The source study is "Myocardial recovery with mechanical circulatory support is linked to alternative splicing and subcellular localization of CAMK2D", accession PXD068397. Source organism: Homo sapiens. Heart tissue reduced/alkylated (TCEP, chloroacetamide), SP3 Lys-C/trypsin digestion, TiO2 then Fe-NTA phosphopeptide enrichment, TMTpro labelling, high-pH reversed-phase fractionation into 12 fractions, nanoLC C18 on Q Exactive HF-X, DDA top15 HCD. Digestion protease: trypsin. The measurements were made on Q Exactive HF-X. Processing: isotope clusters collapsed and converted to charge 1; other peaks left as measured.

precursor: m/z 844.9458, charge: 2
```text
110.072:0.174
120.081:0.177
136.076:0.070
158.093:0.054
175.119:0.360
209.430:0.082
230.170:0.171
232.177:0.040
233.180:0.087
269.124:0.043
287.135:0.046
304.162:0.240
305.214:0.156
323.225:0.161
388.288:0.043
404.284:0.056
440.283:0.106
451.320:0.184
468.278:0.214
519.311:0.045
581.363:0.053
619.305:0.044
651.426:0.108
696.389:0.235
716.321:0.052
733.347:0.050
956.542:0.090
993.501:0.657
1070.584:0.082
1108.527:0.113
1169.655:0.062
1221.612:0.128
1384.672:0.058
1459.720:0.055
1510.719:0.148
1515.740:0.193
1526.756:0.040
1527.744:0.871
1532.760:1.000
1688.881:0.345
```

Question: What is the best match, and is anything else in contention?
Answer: [TMTpro]-YIDFLNVSEER, 99%

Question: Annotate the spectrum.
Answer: y(8) 993.501 | y(1) 175.119 | precursor 1688.881 | y(2) 304.162 | b(3) 696.389 | b(1) 468.278 | F immonium 120.081 | cleaved tag 305.214 | y(10) 1221.612 | y(9) 1108.527 | a(1) 440.283 | b(5) 956.542 | b(6) 1070.584 | Y immonium 136.076 | b(7) 1169.655 | y(1)-17 158.093 | b(2) 581.363 | y(6)-17 716.321 | y(6) 733.347 | y(2)-17 287.135 | y(5) 619.305

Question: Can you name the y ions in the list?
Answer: y1, y2, y5, y6, y8, y9 and y10.

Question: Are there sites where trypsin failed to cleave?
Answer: None were missed.